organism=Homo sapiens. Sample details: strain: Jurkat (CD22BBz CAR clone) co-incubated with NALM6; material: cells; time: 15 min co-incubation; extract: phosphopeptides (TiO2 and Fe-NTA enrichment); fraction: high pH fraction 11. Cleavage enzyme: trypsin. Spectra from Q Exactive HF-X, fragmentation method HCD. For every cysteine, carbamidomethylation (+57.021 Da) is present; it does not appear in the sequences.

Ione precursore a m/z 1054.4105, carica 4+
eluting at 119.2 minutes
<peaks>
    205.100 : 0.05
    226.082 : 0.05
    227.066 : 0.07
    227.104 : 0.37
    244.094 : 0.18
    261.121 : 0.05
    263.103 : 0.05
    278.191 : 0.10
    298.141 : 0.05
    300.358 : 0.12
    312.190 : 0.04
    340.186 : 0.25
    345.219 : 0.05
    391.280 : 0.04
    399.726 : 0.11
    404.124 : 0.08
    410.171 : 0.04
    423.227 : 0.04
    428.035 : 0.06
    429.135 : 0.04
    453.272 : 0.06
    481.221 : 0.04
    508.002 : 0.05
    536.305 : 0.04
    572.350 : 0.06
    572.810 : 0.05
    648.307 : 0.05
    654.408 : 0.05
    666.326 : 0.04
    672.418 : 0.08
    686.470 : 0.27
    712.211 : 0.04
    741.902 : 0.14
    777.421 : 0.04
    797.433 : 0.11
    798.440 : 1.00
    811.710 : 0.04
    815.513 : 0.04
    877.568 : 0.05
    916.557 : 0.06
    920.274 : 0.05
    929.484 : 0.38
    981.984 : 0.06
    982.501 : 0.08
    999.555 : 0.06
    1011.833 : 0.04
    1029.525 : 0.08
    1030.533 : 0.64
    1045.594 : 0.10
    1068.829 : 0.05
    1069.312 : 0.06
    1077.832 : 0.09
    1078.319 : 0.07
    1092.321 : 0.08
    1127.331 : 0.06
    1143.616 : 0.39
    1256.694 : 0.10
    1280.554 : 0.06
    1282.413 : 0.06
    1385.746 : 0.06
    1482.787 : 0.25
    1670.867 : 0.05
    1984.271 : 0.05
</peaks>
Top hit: DQCCS[Phospho]GK[Label:2H(4)]GDM[Oxidation]S[Phospho]DEDDENEFFDAPEIITMPENLGHK[Label:2H(4)]
Certainty: 0.90
Molecular formula: C165H242[2H]8N44O73P2S4; Calculated monoisotopic mass: 4213.6063 Da; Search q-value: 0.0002; Species: Homo sapiens
Assigned peaks:
mz,ion
345.219,y3
572.350,y5
798.440,y7
399.726,y7++
929.484,y8
1030.533,y9
1143.616,y10
1256.694,y11
1385.746,y12
1482.787,y13
741.902,y13++
777.421,y14++
244.094,b2
404.124,b3
226.082,b2-H2O
227.066,b2-NH3
712.211,b12-H3PO4++
1077.832,b18-H3PO4++
1282.413,b21-H3PO4++
227.104,int(PE)
263.103,int(FD)
298.141,int(APE)
340.186,int(PEI)
410.171,int(FFD)
453.272,int(PEII)
648.307,int(PENLGH)